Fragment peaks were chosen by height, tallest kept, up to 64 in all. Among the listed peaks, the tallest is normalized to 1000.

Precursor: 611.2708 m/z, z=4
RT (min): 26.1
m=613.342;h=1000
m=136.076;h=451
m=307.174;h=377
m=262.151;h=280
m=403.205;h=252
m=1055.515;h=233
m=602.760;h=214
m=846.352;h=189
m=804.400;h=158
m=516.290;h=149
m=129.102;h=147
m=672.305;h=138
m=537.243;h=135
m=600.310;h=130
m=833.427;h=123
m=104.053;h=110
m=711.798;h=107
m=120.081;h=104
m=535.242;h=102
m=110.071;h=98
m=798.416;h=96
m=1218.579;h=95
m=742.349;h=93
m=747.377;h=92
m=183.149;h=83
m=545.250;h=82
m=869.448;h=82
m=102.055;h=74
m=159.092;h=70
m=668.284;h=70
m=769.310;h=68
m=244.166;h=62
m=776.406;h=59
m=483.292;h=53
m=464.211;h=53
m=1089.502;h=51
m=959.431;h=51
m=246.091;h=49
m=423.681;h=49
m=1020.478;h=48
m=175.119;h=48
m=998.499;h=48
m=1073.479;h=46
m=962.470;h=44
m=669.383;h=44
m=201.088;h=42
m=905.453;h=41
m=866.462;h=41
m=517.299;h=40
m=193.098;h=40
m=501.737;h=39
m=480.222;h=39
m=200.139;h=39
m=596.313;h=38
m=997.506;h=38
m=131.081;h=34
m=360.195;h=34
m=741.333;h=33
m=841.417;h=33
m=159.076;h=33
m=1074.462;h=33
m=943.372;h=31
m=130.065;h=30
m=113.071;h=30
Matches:
1. GTIRGDFGTDSMMNIC[Propionamide]HASDSR: 90%
Calculated monoisotopic mass: 2441.0522 Da | Precursor error: +0.8 ppm | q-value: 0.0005 | Order taken from the database: G1-T2, I3-D6, S19-D20
Annotation: y1 = 175.119, y2 = 262.151, y4 = 464.211, y5 = 535.242, y6 = 672.305, y7 = 846.352, y7²⁺ = 423.681, y8 = 959.431, y8²⁺ = 480.222, y9 = 1073.479, y9²⁺ = 537.243, y10²⁺ = 602.760, y11²⁺ = 668.284, y12²⁺ = 711.798, y13²⁺ = 769.310, b2 = 159.076, b6 = 600.310, b7 = 747.377, b8 = 804.400, b9 = 905.453, b10 = 1020.478, b10-H2O²⁺ = 501.737, b11-H2O = 1089.502, b11-H2O²⁺ = 545.250, a2 = 131.081, a3 = 244.166, a8 = 776.406, immonium M = 104.053, immonium H = 110.071, immonium F = 120.081

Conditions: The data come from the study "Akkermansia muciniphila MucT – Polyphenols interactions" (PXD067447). The material is from Akkermansia muciniphila ATCC BAA-835. The sample: strain: MucT (ATCC BAA-835); material: cells; medium: basal medium; treatment: vehicle control; time: 21 h. The digest was prepared with trypsin. These are HCD spectra acquired on Orbitrap Exploris 480.